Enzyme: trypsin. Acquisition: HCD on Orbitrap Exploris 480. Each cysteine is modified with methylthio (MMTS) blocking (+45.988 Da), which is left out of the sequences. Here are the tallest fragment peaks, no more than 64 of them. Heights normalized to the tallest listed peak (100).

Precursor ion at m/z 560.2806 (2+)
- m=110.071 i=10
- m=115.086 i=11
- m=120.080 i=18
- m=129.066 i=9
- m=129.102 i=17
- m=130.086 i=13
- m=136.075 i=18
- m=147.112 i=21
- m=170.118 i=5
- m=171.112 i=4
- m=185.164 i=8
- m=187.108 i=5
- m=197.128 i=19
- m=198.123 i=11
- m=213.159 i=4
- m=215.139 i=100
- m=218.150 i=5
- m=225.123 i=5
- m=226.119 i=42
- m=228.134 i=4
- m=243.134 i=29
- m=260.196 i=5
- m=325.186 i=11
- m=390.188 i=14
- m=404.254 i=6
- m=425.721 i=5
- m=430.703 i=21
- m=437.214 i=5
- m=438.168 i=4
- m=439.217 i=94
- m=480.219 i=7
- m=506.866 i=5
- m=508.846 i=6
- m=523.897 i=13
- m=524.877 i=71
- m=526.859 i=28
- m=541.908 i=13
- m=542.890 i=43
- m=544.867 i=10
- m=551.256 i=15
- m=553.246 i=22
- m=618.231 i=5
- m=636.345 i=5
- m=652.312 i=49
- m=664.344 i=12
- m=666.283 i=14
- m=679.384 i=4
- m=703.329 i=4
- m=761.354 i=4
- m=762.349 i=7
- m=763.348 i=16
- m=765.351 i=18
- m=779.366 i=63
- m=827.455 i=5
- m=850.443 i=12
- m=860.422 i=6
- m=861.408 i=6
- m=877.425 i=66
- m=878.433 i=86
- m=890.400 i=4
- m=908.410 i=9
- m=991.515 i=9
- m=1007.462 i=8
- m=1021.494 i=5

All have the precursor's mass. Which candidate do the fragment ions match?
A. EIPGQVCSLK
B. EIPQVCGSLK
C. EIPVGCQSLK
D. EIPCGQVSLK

Best fit: B

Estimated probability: 99%
Annotation: y1-H2O (129.102); y1-NH3 (130.086); y1 (147.112); a2 (215.139); b2-H2O (225.123); b2 (243.134); y2 (260.196); internal PQV (325.186); y4 (404.254); y8-NH3++ (430.703); y8++ (439.217); y5 (553.246); internal PQVCGS (618.231); y6 (652.312); y7-NH3 (763.348); y8 (877.425)